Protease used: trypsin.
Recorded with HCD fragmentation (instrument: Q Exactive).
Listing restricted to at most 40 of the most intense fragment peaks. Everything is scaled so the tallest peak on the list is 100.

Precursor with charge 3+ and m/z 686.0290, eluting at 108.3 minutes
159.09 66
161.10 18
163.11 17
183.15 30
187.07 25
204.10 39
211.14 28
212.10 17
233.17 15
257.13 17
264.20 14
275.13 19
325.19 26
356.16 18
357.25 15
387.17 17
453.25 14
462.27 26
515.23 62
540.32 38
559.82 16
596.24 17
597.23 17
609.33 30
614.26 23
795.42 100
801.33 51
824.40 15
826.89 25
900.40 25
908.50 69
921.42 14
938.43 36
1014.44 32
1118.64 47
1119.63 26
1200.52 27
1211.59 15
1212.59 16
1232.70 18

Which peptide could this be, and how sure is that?
  QQNQDPINPLIWFSISR [confident, 99%]

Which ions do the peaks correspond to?
W immonium at 159.09, internal PI-CO at 183.15, internal PI at 211.14, internal NP at 212.10, b2+ at 257.13, internal PIN at 325.19, y4+ at 462.27, y9++ at 559.82, b5-H2O+ at 596.24, b5-NH3+ at 597.23, y5+ at 609.33, b5+ at 614.26, y6+ at 795.42, b7+ at 824.40, y7+ at 908.50, b8-NH3+ at 921.42, b8+ at 938.43, y9+ at 1118.64

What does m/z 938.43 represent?
Ion: b8+. m/z: 938.43. Corresponds to the first 8 residues (QQNQDPIN), charge 1+.